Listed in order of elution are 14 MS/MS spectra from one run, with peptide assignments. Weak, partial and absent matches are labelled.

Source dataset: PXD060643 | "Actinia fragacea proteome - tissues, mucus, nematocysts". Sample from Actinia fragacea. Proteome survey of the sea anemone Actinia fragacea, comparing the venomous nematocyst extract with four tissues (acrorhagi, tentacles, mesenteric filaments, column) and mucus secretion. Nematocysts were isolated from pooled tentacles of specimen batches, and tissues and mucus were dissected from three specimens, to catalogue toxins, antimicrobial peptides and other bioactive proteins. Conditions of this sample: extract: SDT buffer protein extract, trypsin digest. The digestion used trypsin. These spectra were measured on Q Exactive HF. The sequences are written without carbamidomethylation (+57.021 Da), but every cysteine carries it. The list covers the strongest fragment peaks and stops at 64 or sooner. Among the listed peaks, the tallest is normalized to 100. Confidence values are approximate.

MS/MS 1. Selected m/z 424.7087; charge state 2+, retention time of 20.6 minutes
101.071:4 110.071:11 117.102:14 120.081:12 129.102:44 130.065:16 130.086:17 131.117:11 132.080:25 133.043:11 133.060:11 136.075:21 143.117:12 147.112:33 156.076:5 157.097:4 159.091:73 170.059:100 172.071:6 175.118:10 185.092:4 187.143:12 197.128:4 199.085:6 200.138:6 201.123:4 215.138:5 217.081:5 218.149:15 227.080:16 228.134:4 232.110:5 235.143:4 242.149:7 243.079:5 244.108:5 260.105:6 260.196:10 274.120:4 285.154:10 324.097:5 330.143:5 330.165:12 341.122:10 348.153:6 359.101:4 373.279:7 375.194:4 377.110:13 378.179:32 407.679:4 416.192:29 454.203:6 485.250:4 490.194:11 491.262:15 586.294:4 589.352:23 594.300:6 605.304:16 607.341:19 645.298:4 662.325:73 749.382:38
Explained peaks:
147.112	y1+ +K
218.149	y2+ +A
378.179	y3+ +C
491.262	y4+ +I
605.304	y5+ +N
662.325	y6+ +G
244.108	b2+ +WG
129.102	y1-H2O+
130.086	y1-NH3+
200.138	y2-H2O+
201.123	y2-NH3+
645.298	y6-NH3+
341.122	b3-NH3+
454.203	b4-NH3+
416.192	prec-NH3++
285.154	int GNI
133.043	C(cam) immonium
159.091	W immonium
What it could be:
#1 WGNICAK [99%]
Mods: only the fixed ones
Calculated monoisotopic mass: 847.4011 Da
Precursor error: +2.1 ppm

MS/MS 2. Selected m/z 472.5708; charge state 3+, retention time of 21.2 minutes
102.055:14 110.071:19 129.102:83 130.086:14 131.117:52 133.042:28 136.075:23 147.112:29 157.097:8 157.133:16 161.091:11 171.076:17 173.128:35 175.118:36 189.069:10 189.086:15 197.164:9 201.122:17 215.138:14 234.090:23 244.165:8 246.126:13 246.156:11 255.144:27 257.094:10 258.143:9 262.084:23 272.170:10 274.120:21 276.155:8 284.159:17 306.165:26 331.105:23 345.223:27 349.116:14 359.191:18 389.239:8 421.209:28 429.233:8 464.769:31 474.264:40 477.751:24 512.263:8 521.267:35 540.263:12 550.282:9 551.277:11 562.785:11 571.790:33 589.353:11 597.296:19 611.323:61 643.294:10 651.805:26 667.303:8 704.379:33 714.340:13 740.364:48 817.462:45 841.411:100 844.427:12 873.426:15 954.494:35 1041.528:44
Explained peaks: no ion series assigned
What it could be: not identified

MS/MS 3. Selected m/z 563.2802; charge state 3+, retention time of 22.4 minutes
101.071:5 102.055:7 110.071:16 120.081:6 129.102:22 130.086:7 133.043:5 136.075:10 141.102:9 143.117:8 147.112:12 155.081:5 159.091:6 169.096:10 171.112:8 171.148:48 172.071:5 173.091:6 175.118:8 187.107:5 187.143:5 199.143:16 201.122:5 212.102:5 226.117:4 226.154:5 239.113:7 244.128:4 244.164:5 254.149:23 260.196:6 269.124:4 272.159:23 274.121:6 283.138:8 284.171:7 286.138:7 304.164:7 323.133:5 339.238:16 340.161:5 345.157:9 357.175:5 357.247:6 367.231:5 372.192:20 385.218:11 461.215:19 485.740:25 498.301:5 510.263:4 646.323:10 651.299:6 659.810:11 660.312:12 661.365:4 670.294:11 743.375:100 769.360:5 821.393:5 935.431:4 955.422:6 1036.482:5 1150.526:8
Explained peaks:
147.112	y1+ +K
284.171	y2+ +H
385.218	y3+ +T
498.301	y4+ +I
661.365	y5+ +Y
821.393	y6+ +C
935.431	y7+ +N
1036.482	y8+ +T
1150.526	y9+ +N
659.810	y11++ +PA
199.143	b2+ +VV
129.102	y1-H2O+
130.086	y1-NH3+
651.299	y11-NH3++
171.148	a2+
269.124	int GNP
283.138	int NPA
340.161	int GNPA
110.071	H immonium
133.043	C(cam) immonium
136.075	Y immonium
660.312	y11++ M+1
What it could be:
#1 VVGNPANTNCYITHK [99%]
Mods: only the fixed ones
Calculated monoisotopic mass: 1686.8148 Da
Precursor error: +2.4 ppm

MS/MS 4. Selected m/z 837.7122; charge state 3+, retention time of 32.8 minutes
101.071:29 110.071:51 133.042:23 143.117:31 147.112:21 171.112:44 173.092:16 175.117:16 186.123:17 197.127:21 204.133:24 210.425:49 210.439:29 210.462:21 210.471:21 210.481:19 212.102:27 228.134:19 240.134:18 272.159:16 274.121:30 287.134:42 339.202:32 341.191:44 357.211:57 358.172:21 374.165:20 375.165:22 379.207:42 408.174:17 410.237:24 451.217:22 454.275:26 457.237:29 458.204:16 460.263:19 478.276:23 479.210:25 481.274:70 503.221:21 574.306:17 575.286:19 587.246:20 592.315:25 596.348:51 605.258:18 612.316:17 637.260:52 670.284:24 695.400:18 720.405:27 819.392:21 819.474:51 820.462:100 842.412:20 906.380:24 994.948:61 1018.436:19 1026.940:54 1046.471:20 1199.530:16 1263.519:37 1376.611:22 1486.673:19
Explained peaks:
147.112	y1+ +K
204.133	y2+ +G
341.191	y3+ +H
454.275	y4+ +I
842.412	y7+ +CVE
1263.519	y11+
1376.611	y12+ +L
1026.940	y18++
171.112	b2+ +VA
272.159	b3+ +T
457.237	b5+ +GQ
186.123	y2-H2O+
1199.530	y11-CH4SO+
1486.673	y14-CH4SO+
994.948	y18-CH4SO++
1018.436	y18-NH3++
143.117	a2+
287.134	int TGQ
358.172	int ATGQ
375.165	int PNY
503.221	int QPNY
101.071	Q immonium
110.071	H immonium
133.042	C(cam) immonium
What it could be:
#1 VATGQPNYQSSLGCGM[Oxidation]CVEIHGK isolated at M+2 [90%]
Mods: oxidation on M16
Calculated monoisotopic mass: 2508.1196 Da

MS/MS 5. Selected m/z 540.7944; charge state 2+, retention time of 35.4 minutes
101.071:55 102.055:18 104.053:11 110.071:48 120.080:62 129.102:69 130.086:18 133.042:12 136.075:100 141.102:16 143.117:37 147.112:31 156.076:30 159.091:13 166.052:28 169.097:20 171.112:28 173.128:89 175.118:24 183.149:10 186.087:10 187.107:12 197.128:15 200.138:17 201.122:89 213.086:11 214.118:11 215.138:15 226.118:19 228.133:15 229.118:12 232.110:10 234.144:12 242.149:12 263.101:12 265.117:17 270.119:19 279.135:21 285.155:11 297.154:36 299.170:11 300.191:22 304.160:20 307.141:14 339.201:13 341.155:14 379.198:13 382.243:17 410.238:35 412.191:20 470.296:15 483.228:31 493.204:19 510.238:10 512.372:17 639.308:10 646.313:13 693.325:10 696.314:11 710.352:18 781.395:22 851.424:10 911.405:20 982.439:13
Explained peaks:
156.076	y1+ +H
270.119	y2+ +N
341.155	y3+ +A
412.191	y4+ +A
483.228	y5+ +A
710.352	y7+ +NL
781.395	y8+ +A
201.122	b2+ +SL
300.191	b3+ +V
693.325	y7-NH3+
173.128	a2+
214.118	int AAA
285.155	int VAN
299.170	int ANL
110.071	H immonium
What it could be:
#1 SLVANLAAANH [99%]
Mods: none
Calculated monoisotopic mass: 1079.5724 Da
Precursor error: +1.7 ppm

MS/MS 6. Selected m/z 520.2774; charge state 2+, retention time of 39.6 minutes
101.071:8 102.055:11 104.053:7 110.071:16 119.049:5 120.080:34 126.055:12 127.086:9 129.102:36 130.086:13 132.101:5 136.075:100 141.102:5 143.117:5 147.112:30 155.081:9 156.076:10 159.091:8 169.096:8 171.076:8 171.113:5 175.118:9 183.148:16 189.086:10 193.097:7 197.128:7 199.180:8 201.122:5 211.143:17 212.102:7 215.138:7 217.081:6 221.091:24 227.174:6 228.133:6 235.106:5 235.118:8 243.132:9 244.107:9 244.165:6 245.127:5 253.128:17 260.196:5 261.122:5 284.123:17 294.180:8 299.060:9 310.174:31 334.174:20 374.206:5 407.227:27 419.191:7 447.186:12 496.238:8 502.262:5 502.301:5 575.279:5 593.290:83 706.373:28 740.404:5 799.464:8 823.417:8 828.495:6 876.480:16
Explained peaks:
147.112	y1+ +K
310.174	y2+ +Y
496.238	y4+ +GE
593.290	y5+ +P
706.373	y6+ +L
876.480	y8+ +GI
221.091	b2+ +YG
334.174	b3+ +I
129.102	y1-H2O+
130.086	y1-NH3+
575.279	y5-H2O+
193.097	a2+
127.086	int PG-CO
143.117	int GI-CO
155.081	int PG
171.113	int GI
183.148	int LP-CO
199.180	int IL-CO
211.143	int LP
227.174	int IL
284.123	int PGE
447.186	int PGEY
102.055	E immonium
136.075	Y immonium
What it could be:
#1 YGILPGEYK [99%]
Mods: none
Calculated monoisotopic mass: 1038.5386 Da
Precursor error: +1.6 ppm

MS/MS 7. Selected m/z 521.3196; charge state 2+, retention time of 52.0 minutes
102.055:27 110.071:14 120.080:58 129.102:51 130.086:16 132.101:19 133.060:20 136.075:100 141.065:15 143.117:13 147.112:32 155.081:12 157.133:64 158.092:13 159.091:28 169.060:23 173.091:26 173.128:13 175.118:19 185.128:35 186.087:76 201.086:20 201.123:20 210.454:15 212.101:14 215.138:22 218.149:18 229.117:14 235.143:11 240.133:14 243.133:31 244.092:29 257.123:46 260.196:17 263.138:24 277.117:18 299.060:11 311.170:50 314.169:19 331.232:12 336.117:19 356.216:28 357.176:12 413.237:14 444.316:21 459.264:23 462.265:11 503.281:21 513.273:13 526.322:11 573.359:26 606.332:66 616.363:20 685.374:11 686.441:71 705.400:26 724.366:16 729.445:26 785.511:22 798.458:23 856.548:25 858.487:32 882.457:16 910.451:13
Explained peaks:
147.112	y1+ +K
218.149	y2+ +A
331.232	y3+ +L
444.316	y4+ +L
573.359	y5+ +E
686.441	y6+ +I
785.511	y7+ +V
856.548	y8+ +A
186.087	b2+ +AN
257.123	b3+ +A
129.102	y1-H2O+
130.086	y1-NH3+
201.123	y2-NH3+
169.060	b2-NH3+
158.092	a2+
356.216	int IEL
413.237	int AVIE
102.055	E immonium
What it could be:
#1 ANAVIELLAK [99%]
Mods: none
Calculated monoisotopic mass: 1040.6230 Da
Precursor error: +1.6 ppm

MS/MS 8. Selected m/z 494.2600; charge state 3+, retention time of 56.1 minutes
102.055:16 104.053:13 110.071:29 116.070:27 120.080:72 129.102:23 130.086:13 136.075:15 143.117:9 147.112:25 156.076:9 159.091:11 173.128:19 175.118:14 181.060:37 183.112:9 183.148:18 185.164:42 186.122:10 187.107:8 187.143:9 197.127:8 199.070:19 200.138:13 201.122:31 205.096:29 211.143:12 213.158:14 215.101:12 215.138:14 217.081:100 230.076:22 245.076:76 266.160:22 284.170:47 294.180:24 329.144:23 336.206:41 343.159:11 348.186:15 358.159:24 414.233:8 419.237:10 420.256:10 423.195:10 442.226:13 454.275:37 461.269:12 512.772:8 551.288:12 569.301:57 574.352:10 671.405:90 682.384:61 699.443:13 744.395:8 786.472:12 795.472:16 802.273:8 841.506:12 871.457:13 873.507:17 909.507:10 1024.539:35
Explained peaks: no ion series assigned
What it could be: unidentified

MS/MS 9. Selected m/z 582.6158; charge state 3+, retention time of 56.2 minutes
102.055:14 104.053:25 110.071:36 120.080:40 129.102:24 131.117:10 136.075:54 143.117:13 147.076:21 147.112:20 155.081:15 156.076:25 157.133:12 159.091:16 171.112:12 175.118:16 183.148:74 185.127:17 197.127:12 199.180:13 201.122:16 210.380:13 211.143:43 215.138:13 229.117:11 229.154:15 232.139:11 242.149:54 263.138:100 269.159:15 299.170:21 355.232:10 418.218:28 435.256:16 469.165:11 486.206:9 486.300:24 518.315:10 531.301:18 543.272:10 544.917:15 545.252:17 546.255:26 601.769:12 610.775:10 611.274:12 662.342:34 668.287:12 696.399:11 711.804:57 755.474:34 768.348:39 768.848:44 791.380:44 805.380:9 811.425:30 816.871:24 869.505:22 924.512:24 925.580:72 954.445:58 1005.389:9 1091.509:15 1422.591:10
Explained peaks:
175.118	y1+ +R
232.139	y2+ +G
418.218	y3+ +W
531.301	y4+ +L
662.342	y5+ +M
791.380	y6+ +E
954.445	y7+ +Y
1091.509	y8+ +H
546.255	y8++
610.775	y9++ +E
668.287	y10++ +D
1422.591	y11+ +S
711.804	y11++
768.348	y12++ +L
816.871	y13++ +P
544.917	y13+++
211.143	b2+ +LP
601.769	y9-H2O++
183.148	a2+
201.122	int LS
469.165	int SDEH
102.055	E immonium
104.053	M immonium
110.071	H immonium
136.075	Y immonium
159.091	W immonium
545.252	y13+++ M+1
611.274	y9++ M+1
768.848	y12++ M+1
What it could be:
#1 LPLSDEHYEMLWGR [99%]
Mods: none
Calculated monoisotopic mass: 1744.8243 Da
Precursor error: +0.7 ppm

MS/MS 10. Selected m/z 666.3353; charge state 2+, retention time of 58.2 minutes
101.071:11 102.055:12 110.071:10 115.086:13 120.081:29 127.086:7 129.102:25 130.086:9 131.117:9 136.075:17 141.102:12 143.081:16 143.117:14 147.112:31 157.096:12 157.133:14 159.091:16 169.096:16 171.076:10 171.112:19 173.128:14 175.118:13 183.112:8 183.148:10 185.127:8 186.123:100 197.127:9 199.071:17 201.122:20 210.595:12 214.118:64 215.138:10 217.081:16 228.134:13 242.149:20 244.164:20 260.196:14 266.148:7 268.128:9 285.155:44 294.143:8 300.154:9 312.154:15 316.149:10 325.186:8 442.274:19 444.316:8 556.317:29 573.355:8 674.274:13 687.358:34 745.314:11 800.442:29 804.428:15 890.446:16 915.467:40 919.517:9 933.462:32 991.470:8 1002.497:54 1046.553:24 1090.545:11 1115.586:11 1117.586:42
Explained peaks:
175.118	y1+ +R
442.274	y4+ +GPI
556.317	y5+ +N
687.358	y6+ +M
800.442	y7+ +L
915.467	y8+ +D
1002.497	y9+ +S
1115.586	y10+ +L
217.081	b2+ +ES
199.071	b2-H2O+
312.154	b3-H2O+
102.055	a1+
316.149	int LSD
What it could be:
#1 ESLSDLMNGPIR [99%]
Mods: none
Calculated monoisotopic mass: 1330.6551 Da
Precursor error: +0.7 ppm

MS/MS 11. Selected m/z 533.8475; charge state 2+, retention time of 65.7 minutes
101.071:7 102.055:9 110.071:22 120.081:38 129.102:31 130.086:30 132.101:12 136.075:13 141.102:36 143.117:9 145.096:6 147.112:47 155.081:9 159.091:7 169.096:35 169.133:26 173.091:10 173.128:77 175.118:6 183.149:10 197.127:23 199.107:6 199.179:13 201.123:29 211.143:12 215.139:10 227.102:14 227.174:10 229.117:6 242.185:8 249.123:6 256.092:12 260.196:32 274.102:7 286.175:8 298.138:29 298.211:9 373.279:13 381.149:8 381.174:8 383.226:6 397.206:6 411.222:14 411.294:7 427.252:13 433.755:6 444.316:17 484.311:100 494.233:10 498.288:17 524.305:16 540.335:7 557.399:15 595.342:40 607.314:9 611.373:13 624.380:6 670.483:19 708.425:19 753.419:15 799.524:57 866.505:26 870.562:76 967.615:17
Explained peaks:
147.112	y1+ +K
260.196	y2+ +L
373.279	y3+ +I
444.316	y4+ +A
557.399	y5+ +L
670.483	y6+ +L
799.524	y7+ +E
870.562	y8+ +A
967.615	y9+ +P
484.311	y9++
197.127	b2+ +VP
397.206	b4+ +AE
129.102	y1-H2O+
130.086	y1-NH3+
242.185	y2-H2O+
169.133	a2+
298.138	int PAE
298.211	int LLA
411.222	int PAEL
411.294	int LLAI
427.252	int AELL
524.305	int PAELL
595.342	int PAELLA
102.055	E immonium
What it could be:
#1 VPAELLAILK [99%]
Mods: none
Calculated monoisotopic mass: 1065.6798 Da
Precursor error: +0.6 ppm

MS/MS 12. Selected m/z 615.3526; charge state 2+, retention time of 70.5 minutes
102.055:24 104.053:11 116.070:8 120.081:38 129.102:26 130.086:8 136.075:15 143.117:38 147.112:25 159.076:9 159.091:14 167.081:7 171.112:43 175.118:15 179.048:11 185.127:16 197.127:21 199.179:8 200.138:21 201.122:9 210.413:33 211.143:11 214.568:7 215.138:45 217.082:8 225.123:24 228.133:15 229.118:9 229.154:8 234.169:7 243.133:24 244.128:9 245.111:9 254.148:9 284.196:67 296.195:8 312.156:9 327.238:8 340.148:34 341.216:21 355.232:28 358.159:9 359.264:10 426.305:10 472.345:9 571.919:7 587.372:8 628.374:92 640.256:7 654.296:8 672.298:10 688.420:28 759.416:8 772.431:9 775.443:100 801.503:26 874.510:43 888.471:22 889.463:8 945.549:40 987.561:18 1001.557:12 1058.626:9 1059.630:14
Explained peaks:
147.112	y1+ +K
359.264	y3+ +LV
472.345	y4+ +L
587.372	y5+ +D
688.420	y6+ +T
801.503	y7+ +L
987.561	y9+ +DA
243.133	b2+ +EL
358.159	b3+ +D
129.102	y1-H2O+
130.086	y1-NH3+
229.154	y2-NH3+
225.123	b2-H2O+
340.148	b3-H2O+
102.055	a1+
215.138	a2+
What it could be:
#1 ELDALTDLLVK [99%]
Mods: none
Calculated monoisotopic mass: 1228.6915 Da
Precursor error: -0.7 ppm

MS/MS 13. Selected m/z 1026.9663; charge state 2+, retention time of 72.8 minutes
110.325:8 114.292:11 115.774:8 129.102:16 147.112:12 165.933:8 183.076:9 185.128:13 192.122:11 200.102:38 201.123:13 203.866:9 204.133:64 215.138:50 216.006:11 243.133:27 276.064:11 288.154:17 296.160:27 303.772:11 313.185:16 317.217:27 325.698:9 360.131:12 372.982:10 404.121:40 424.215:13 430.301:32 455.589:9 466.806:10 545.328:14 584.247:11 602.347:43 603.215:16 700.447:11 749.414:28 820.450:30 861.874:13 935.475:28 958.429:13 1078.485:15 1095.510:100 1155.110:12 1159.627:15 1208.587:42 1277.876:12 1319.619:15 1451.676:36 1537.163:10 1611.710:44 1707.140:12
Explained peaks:
147.112	y1+ +K
204.133	y2+ +G
317.217	y3+ +L
430.301	y4+ +L
545.328	y5+ +D
602.347	y6+ +G
749.414	y7+ +F
820.450	y8+ +A
935.475	y9+ +D
1095.510	y10+ +C
1208.587	y11+ +I
1451.676	y13+ +DQ
1611.710	y14+ +C
243.133	b2+ +EI
958.429	b8+
129.102	y1-H2O+
1078.485	y10-NH3+
1319.619	y12-NH3+
861.874	y15-NH3++
296.160	b3-H2O+
424.215	b4-H2O+
584.247	b5-H2O+
215.138	a2+
185.128	int IA
200.102	int AQ
276.064	int CD
313.185	int IAQ
360.131	int AQC
404.121	int QCD
What it could be:
#1 EIAQCDQICDAFGDLLGK [90%]
Mods: only the fixed ones
Calculated monoisotopic mass: 2051.9292 Da
Precursor error: -5.4 ppm

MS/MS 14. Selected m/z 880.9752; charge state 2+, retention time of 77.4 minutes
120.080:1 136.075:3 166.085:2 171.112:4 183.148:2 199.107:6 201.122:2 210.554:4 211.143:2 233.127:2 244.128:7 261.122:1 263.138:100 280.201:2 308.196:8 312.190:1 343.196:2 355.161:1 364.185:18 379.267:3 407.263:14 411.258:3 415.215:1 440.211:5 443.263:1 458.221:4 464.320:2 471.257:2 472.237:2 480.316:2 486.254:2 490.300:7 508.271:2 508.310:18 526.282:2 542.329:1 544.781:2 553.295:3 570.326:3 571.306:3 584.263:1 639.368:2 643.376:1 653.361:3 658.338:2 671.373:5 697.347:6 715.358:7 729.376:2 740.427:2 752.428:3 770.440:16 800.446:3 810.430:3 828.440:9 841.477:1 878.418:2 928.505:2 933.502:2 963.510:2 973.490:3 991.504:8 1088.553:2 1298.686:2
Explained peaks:
166.085	y1+ +F
263.138	y2+ +P
364.185	y3+ +T
770.440	y7+
933.502	y8+ +Y
244.128	b3+ +SGV
343.196	b4+ +V
458.221	b5+ +D
571.306	b6+ +L
658.338	b7+ +S
715.358	b8+ +G
828.440	b9+ +I
991.504	b10+ +Y
1088.553	b11+ +P
1298.686	b13+ +PI
752.428	y7-H2O+
440.211	b5-H2O+
553.295	b6-H2O+
697.347	b8-H2O+
810.430	b9-H2O+
973.490	b10-H2O+
800.446	a9+
963.510	a10+
171.112	int GI
183.148	int PI-CO
199.107	int TP
201.122	int LS
211.143	int PI
233.127	int YP-CO
261.122	int YP
308.196	int PPI
407.263	int PPIV
411.258	int PIVT
415.215	int VDLS
471.257	int IYPP
508.310	int PPIVT
120.080	F immonium
136.075	Y immonium
What it could be:
#1 SGVVDLSGIYPPIVTPF [99%]
Mods: none
Calculated monoisotopic mass: 1759.9396 Da
Precursor error: -2.2 ppm